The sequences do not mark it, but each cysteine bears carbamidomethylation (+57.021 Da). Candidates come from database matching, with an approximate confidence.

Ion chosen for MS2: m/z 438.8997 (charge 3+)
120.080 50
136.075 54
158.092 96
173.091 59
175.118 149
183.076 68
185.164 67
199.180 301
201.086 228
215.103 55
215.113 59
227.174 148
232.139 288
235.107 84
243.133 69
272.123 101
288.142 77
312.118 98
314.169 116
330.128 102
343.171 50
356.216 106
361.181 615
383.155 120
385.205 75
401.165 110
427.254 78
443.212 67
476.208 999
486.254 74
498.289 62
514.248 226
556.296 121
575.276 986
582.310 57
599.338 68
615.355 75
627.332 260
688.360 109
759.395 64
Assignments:
y1-NH3 158.092
int. EA-CO 173.091
y1 175.118
int. EA-H2O 183.076
a2 199.180
int. EA 201.086
int. VD 215.103
y2-NH3 215.113
b2 227.174
y2 232.139
int. IE 243.133
int. AEA 272.123
y5 2+ 288.142
int. EAE-H2O 312.118
int. IEA 314.169
int. EAE 330.128
y3-H2O 343.171
b3 356.216
y3 361.181
int. AEAI 385.205
int. EAEA 401.165
b4 427.254
int. IEAE 443.212
y4 476.208
b5 556.296
y5 575.276
a6 599.338
b6 627.332
y6 688.360
y7 759.395
Shortlist: {"LIEAEAIVDEGR": 0.99}
Modifications: none
Mass error: -4.1 ppm
Backbone bonds with an ion: 10 of 11
Protein match: Multifunctional fusion protein (rpoA, A0A060HJ87)
Position in protein: 921-932
Taxon: Nitrososphaera viennensis
Measured neutral mass: 1313.677 Da
Residues whose order the peaks leave open: none

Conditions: The sample under study is from Nitrososphaera viennensis EN76. Experimental condition: strain: EN76; material: membrane protein complex (ammonia monooxygenase band); treatment: DSSO cross-linking; medium: freshwater medium with ammonium chloride and pyruvate, continuous culture; extract: DDM membrane extract, BN-PAGE band 7. Proteins were subjected to digestion with trypsin. Fragmentation: HCD; instrument: Q Exactive HF.